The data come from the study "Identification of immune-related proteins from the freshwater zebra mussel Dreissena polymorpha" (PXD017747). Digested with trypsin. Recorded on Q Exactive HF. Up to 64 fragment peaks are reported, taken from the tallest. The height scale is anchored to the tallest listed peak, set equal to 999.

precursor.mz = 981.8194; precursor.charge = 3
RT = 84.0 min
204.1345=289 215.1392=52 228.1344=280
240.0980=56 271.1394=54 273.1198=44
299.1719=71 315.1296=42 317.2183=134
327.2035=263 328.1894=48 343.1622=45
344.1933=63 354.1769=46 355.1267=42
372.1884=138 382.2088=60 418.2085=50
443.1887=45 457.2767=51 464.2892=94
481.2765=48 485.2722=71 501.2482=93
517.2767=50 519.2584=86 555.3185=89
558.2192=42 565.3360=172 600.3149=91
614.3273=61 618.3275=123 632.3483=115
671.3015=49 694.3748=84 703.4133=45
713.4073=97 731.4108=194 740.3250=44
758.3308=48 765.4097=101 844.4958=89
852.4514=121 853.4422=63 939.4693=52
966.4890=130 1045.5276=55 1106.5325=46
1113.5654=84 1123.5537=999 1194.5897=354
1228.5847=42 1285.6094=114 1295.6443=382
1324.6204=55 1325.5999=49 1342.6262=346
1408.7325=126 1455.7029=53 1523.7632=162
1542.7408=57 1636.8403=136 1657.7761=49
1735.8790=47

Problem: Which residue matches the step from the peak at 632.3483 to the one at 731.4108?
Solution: The two peaks differ by 99.0625; this matches valine (V), residue mass 99.0684.

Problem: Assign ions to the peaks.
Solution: y2 +GK (204.1345), y3 +I (317.2183), y4 +F (464.2892), y5 +T (565.3360), y6 +E (694.3748), y7 +A (765.4097), y8 +S (852.4514), y9 +N (966.4890), y10 +F (1113.5654), y11 +D (1228.5847), y12 +G (1285.6094), y13 +G (1342.6262), y14 +L (1455.7029), y15 +S (1542.7408), y16 +D (1657.7761), b2 +IT (215.1392), b6 (485.2722), b7 +F (632.3483), b8 +V (731.4108), b9 +I (844.4958), y8-17^2+ (418.2085), y13-18 (1324.6204), y13-17 (1325.5999), b7-18 (614.3273), b8-18 (713.4073), a6 (457.2767), a8 (703.4133), internal GGGV (271.1394), internal NSA (273.1198), internal IGQ (299.1719), internal GQE (315.1296), internal LGGD (343.1622), internal GQEQ (443.1887)

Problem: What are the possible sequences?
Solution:
#1 ITGGGVFVIGQEQDSLGGDFNSAETFIGK: 99%
Probable second peptide in the scan: NIVLDLTAPSGITWGSYR [z=2] - b2 (228.1344), b3 (327.2035), y8 (939.4693), y10 (1123.5537), y11 (1194.5897), y12 (1295.6443), y13 (1408.7325), y15 (1636.8403)